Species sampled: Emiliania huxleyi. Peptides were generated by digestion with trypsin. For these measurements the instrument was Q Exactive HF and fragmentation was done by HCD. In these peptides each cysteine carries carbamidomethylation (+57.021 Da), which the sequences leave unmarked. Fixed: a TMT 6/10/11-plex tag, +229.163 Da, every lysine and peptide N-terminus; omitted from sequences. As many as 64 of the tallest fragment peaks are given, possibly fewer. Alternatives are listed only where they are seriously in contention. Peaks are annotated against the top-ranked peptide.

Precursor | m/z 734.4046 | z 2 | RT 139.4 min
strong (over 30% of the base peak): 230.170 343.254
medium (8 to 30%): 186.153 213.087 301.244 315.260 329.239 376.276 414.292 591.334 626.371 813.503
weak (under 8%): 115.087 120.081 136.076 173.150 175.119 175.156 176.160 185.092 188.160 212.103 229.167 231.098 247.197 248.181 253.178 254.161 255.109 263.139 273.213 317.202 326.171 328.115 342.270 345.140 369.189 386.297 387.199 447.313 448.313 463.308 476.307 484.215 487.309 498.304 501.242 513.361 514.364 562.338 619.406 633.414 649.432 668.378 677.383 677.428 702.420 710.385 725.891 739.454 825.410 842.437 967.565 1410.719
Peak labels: tag ion 230.170, a1 315.260, int. PDL 326.171, y3-NH3 328.115, b1 343.254, y3 345.140, int. DRP 369.189, a2 386.297, b2 414.292, y4-NH3 484.215, int. LLDR 498.304, y4 501.242, b8^2+ 562.338, b4 626.371, b10^2+ 668.378, int. PDLLDR 710.385, precursor-NH3^2+ 725.891, b5 739.454, y7-NH3 825.410, y7 842.437, b7 967.565
Match: LAPDLLDRPDN
Confidence: 99%
Modified residues: only the fixed ones
Molecular formula: C61[13C]4H107N16[15N]O21
Explained intensity: 54%
Bond coverage: 7 of 10
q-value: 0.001
Source protein: Transketolase (TK, R1FB68)
Position in protein: 636-646
Observed mass: 1466.795 Da
Order taken from the database: P3-D4, L6-D7, P9-D10